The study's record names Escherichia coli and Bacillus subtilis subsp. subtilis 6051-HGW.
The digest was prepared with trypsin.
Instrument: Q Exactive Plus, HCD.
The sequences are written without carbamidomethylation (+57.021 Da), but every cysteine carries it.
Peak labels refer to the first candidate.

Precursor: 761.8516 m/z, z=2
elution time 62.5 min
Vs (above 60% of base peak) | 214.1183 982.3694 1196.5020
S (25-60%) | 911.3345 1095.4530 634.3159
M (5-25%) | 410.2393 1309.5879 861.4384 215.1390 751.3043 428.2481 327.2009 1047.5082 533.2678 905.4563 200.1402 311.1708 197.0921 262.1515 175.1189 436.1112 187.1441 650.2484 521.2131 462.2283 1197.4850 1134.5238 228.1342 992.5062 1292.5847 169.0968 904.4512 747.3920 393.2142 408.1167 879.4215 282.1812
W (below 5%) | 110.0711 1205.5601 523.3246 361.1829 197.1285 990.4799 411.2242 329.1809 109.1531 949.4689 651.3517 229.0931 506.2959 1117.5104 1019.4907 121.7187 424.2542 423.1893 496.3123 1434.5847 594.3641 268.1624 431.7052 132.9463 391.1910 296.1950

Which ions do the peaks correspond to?
  175.1189 y1
  187.1441 int IT-CO
  197.0921 b2-NH3
  197.1285 int IT-H2O
  200.1402 int NI-CO
  214.1183 b2
  215.1390 int IT
  228.1342 int NI
  311.1708 int NIT-H2O
  327.2009 b3
  329.1809 int NIT
  361.1829 y3
  410.2393 b4-H2O
  411.2242 b4-NH3
  428.2481 b4
  521.2131 y4
  523.3246 b5-H2O
  594.3641 b6-H2O
  751.3043 y6
  911.3345 y7
  982.3694 y8
  1095.4530 y9
  1196.5020 y10
  1309.5879 y11

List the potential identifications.
#1 VNITLACTECGER: 99%

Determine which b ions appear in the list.
b2, b3 and b4.

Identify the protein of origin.
Large ribosomal subunit protein bL33A (rpmGA, P56849, Bacillus subtilis), residues 3 to 15.